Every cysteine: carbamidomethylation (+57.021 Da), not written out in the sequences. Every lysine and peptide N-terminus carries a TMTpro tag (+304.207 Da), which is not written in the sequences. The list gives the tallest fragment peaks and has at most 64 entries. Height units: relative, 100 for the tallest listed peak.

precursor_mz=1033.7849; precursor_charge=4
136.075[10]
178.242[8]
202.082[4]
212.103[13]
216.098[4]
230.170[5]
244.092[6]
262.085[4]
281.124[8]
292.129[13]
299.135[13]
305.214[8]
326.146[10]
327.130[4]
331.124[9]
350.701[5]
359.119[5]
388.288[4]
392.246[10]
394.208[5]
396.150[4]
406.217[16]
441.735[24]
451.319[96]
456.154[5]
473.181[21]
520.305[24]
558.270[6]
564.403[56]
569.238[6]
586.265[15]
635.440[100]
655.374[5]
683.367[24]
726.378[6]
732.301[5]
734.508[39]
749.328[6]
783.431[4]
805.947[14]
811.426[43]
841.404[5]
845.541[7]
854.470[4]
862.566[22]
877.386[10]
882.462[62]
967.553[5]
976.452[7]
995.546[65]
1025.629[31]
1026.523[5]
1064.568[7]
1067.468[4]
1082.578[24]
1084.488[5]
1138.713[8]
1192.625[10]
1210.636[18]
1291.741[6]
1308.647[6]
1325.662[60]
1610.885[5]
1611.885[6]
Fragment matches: y3 = 635.440, y1 = 451.319, b6 = 995.546, b5 = 882.462, b9 = 1325.662, y2 = 564.403, b4 = 811.426, y4 = 734.508, y6 = 1025.629, b2 = 520.305, b7 = 1082.578, b3 = 683.367, y5 = 862.566, internal-PNNM(+15.99) = 473.181, b8 = 1210.636, internal-PNNM(+15.99)I = 586.265, y11++ = 805.947, internal-QY = 292.129, internal-PN = 212.103, internal-PNS = 299.135, internal-PNN = 326.146, b8-H2O = 1192.625, Imm-Y = 136.075, b1 = 392.246, internal-SQD = 331.124, whole tag = 305.214, internal-PNS-H2O = 281.124, y7 = 1138.713, y5-NH3 = 845.541, b7-H2O = 1064.568, y11 isotope = 1611.885, internal-QD = 244.092, internal-PNNM(+15.99)IY = 749.328, b9-NH3 = 1308.647, y11 = 1610.885, internal-DQD = 359.119, a6 = 967.553, a3 = 655.374, a4 = 783.431, internal-SQ = 216.098, internal-NS = 202.082, internal-NM(+15.99) = 262.085, a5 = 854.470, internal-DPN = 327.130
Assignment: SQYQALSQDPNSLSNLDQDLPNNM(+15.99)IYQVAIK
Certainty: very high
Competing matches: none close
Error: +0.6 ppm
Matched intensity: 87%
Backbone bonds with an ion: 17 of 30
Protein match: UDP-glucose:glycoprotein glucosyltransferase 2 (UGGT2, Q9NYU1)
Order not fixed by the main ion series: P10-L20, P21-M24

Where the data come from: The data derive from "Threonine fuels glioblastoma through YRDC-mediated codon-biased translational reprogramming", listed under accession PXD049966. The sample was sourced from Homo sapiens. Conditions of this sample: strain: GSC456; material: glioblastoma stem cells; health: glioblastoma; fraction: 04. The protease here was trypsin. MS instrument: Orbitrap Fusion Lumos | fragmentation: HCD.